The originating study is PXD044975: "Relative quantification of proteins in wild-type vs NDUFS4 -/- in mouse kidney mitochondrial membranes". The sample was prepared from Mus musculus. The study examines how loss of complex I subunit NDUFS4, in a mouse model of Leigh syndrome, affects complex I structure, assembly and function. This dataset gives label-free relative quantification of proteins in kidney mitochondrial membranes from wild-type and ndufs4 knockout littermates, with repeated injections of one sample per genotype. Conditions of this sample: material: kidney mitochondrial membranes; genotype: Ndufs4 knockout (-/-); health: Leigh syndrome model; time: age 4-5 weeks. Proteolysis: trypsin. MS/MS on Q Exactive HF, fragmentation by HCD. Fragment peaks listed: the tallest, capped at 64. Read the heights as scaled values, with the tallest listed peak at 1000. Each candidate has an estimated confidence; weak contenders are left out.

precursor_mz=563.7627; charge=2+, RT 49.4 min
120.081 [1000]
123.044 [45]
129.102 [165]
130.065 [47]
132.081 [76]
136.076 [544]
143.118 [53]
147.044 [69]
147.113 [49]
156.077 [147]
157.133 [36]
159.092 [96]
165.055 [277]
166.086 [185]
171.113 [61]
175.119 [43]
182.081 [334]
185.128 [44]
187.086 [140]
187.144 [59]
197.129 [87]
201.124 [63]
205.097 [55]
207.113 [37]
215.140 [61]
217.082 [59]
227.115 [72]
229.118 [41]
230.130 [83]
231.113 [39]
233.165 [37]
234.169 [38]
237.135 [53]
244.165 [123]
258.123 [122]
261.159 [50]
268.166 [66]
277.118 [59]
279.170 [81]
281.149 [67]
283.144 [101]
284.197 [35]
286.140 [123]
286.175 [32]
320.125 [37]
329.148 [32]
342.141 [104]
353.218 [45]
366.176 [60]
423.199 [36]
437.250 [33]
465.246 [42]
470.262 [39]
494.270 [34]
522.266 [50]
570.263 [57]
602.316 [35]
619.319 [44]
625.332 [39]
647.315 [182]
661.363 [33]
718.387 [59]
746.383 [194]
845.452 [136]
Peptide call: FGDIHVYEF (uncertain, 40%)
Observed mass: 1125.511 Da
What each peak is:
imm F: 120.081
imm Y: 136.076
y1: 166.086
b2-H2O: 187.086
b2: 205.097
y2-H2O: 277.118
internal-GDI: 286.140
b3: 320.125
internal-DIH: 366.176
internal-GDIH: 423.199
internal-DIHV: 465.246
b5: 570.263